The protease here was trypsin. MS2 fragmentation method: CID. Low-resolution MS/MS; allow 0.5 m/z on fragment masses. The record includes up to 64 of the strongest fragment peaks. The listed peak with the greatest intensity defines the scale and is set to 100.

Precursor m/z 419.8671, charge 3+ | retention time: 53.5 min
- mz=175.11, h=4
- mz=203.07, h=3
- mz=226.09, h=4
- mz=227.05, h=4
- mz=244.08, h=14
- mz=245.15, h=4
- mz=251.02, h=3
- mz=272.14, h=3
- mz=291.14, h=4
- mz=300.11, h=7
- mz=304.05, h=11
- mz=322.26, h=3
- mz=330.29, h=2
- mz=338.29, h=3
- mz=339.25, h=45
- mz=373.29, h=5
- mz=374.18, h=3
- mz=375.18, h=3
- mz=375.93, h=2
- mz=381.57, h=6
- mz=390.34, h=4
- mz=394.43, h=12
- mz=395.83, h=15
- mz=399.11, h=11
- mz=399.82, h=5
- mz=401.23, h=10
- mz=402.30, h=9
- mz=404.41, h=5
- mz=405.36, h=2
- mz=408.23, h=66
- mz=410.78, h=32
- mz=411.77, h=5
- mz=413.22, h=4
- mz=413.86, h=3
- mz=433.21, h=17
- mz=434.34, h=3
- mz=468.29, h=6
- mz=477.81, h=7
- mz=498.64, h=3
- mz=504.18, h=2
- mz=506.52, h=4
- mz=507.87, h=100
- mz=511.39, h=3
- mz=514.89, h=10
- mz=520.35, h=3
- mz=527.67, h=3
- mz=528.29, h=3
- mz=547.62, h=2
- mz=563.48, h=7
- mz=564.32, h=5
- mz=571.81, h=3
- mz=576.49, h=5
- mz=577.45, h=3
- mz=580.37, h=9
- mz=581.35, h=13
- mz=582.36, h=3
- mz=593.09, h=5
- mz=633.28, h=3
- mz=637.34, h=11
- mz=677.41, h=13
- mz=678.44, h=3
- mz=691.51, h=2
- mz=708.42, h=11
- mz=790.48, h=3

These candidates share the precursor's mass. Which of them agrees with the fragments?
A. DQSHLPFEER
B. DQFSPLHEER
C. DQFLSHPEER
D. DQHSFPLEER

The answer is DQSHLPFEER, option A.

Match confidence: 99%
Ion assignments:
175.11,y1
244.08,b2
304.05,y7-H2O^3 or y2
339.25,y5^2 or y8^3
395.83,y6^2
433.21,y3
434.34,y3 isotope
468.29,b4
477.81,b8^2
507.87,y8^2
571.81,y9^2
580.37,y4
581.35,b5
582.36,b5 isotope
677.41,y5
790.48,y6